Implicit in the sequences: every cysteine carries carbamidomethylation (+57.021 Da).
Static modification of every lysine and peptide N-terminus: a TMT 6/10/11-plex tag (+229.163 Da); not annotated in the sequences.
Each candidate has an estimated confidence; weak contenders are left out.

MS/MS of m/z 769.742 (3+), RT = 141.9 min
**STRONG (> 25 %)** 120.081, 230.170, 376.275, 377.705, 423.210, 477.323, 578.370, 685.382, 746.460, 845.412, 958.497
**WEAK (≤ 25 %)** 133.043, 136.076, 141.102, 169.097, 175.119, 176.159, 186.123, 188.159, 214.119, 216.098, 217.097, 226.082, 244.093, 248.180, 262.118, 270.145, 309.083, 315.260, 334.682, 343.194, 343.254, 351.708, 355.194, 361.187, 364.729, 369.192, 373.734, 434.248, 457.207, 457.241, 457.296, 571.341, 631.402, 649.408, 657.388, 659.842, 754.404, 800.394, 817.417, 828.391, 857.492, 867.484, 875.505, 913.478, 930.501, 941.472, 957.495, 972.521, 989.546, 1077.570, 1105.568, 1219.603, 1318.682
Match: INNNCIFNVNEPATTK (near certain)
Mods: only the fixed ones; Elemental formula: C94[13C]8H165N25[15N]2O31S; Calculated monoisotopic mass: 2306.2095 Da; Matched intensity: 78%; Species: Homo sapiens; Order not shown by the fragments: none
Marked peaks: 746.460 (y_5), 845.412 (b_5), 230.170 (intact tag), 578.370 (y_3), 376.275 (y_1), 958.497 (b_6), 477.323 (y_2), 120.081 (imm(F)), 685.382 (b_4), 817.417 (a_5), 649.408 (y_4), 1219.603 (b_8), 571.341 (b_3), 343.254 (b_1), 1105.568 (b_7), 930.501 (a_6), 989.546 (y_7), 457.296 (b_2), 262.118 (int. FN), 169.097 (int. PA), 141.102 (int. PA-CO), 214.119 (int. NV), 315.260 (a_1), 244.093 (int. NE), 875.505 (y_6), 186.123 (int. NV-CO), 941.472 (b_6-NH3), 133.043 (imm(C(cam))), 657.388 (a_4), 857.492 (y_6-H2O), 373.734 (y_5²⁺), 364.729 (y_5-H2O²⁺), 828.391 (b_5-NH3), 226.082 (int. NE-H2O), 972.521 (y_7-NH3), 631.402 (y_4-H2O), 1318.682 (b_9), 457.207 (int. NVNE), 270.145 (int. PAT), 1077.570 (a_7), 216.098 (int. NE-CO), 361.187 (int. FNV)

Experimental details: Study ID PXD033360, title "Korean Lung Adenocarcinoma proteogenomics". Sample: Homo sapiens. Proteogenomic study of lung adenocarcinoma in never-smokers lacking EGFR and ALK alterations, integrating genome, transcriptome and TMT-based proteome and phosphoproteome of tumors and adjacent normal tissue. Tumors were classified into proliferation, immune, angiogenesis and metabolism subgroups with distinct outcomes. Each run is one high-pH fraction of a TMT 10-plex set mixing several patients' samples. Digested with trypsin. Setup: Q Exactive, HCD.